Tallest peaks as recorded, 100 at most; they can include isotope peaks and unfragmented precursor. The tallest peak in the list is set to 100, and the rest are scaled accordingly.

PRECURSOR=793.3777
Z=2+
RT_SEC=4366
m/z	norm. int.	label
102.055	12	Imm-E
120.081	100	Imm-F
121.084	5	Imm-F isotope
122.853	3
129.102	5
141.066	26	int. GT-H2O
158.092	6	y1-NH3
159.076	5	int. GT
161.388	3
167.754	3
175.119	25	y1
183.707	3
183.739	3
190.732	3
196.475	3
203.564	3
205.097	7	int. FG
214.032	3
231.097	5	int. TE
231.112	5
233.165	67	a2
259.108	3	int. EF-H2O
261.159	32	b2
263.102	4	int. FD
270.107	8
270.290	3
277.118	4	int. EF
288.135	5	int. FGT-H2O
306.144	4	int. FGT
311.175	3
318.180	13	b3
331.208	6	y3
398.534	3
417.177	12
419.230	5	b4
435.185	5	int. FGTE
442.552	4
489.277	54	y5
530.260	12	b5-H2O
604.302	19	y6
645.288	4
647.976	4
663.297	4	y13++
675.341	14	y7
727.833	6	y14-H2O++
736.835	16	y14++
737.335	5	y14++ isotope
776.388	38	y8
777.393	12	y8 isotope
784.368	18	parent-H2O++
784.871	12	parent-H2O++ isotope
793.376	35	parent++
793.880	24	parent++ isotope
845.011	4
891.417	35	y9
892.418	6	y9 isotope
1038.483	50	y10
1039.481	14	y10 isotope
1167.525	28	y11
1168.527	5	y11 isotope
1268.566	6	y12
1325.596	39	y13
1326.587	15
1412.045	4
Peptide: IFGTEFDTADGTGVR, probability 0.99
Mods: none
Elemental formula: C69H104N18O25
Precursor error: -0.7 ppm
Backbone bonds with an ion: 12 of 14
Protein match: UDP-glucose 4-epimerase (bma-gale-1, A0A0K0J7J5)
Location: 224-238
Taxon: Brugia malayi
Residues whose order the peaks leave open: G11-T12, G13-V14

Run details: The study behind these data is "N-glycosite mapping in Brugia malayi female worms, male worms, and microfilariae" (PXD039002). Taxonomy: Brugia malayi. The sample: material: whole worms; time: adult female; treatment: PNGase F deglycosylation in 18O water; extract: total tryptic peptides (no enrichment). Proteolysis: trypsin. The peptide ions were fragmented by HCD; the mass spectrometer was Q Exactive.